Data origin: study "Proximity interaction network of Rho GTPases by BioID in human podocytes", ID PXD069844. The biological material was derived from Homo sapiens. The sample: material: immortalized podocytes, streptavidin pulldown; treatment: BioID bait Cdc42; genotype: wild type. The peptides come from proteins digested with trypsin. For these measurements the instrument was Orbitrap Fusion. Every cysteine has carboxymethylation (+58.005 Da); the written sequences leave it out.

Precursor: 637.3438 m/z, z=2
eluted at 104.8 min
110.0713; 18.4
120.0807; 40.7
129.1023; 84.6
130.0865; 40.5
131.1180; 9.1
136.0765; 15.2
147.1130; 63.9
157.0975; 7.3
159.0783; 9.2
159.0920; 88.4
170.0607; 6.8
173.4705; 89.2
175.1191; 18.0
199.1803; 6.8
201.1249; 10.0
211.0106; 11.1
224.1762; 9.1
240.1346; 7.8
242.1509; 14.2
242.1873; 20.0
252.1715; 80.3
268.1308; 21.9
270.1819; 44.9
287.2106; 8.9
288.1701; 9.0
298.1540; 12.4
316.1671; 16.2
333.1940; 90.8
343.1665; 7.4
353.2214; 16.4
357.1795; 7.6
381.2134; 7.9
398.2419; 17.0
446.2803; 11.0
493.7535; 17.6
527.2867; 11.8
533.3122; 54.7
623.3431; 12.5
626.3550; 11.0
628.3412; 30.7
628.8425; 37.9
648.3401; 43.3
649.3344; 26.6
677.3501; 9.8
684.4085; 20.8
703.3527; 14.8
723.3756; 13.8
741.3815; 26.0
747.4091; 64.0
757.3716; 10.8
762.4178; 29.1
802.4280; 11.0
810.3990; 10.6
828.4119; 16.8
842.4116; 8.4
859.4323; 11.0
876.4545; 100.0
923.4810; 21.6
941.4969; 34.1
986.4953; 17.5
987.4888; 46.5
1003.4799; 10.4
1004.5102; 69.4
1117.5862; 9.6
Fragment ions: [(129.10, "a1"), (130.09, "y1-NH3"), (147.11, "y1"), (157.10, "b1"), (159.09, "imm. W"), (201.12, "int(SL)"), (242.15, "int(LQ)"), (242.19, "a2"), (252.17, "b2-H2O"), (270.18, "b2"), (316.17, "y2-NH3"), (333.19, "y2"), (357.18, "int(QEV)"), (381.21, "b3-NH3"), (398.24, "b3"), (446.28, "y3"), (493.75, "y8-H2O++"), (527.29, "b4"), (533.31, "y4"), (626.36, "b5"), (628.34, "precursor-H2O++"), (628.84, "precursor-NH3++"), (648.34, "y5"), (723.38, "b6-H2O"), (741.38, "b6"), (747.41, "y6"), (810.40, "b7-H2O"), (828.41, "b7"), (859.43, "y7-NH3"), (876.45, "y7"), (923.48, "b8-H2O"), (941.50, "b8"), (986.50, "y8-H2O"), (987.49, "y8-NH3"), (1004.51, "y8"), (1117.59, "y9")]
First choice: (+27.99)-KLQEVDSLWK, probability 0.90
Modifications: formylation on the N-terminus
Molecular formula: C58H92N14O18
Calculated mass: 1272.6714 Da
Bond coverage: 9 of 9
Order taken from the database: none